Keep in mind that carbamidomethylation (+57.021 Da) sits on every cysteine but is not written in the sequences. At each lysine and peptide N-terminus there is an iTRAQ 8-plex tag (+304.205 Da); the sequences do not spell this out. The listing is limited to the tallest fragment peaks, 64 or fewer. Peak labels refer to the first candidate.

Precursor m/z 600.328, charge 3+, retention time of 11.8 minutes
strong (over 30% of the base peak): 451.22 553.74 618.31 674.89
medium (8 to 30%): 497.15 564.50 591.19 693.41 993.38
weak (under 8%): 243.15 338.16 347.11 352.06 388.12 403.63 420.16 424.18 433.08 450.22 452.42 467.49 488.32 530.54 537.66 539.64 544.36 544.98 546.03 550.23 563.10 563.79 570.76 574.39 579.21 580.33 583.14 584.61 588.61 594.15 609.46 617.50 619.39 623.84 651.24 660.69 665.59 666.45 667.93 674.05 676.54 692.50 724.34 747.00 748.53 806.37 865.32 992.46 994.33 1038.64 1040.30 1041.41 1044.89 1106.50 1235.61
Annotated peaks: b(5)-H2O^2+ at 424.18, b(5)^2+ at 433.08, y(1) at 451.22, y(1) iso1 at 452.42, b(6)^2+ at 497.15, b(7)^2+ at 553.74, y(2) at 564.50, b(8)-H2O^2+ at 609.46, b(8)^2+ at 618.31, b(9)^2+ at 674.89, y(3) at 693.41, b(5) at 865.32, b(6) at 993.38, b(6) iso1 at 994.33, b(7) at 1106.50
Peptide matches:
- NDDSEQIELK (confidence 99%)
Modified residues: only the fixed ones
Formula: C62[13C]14H127N19[15N]2O28
Intensity explained: 77%
Precursor neutral mass: 1797.962 Da
Order taken from the database: N1-E5

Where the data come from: Organism: Saccharomyces cerevisiae. Cleaved with trypsin. Peptide fragmentation: CID. The fragment scans are low resolution (about ±0.5 m/z).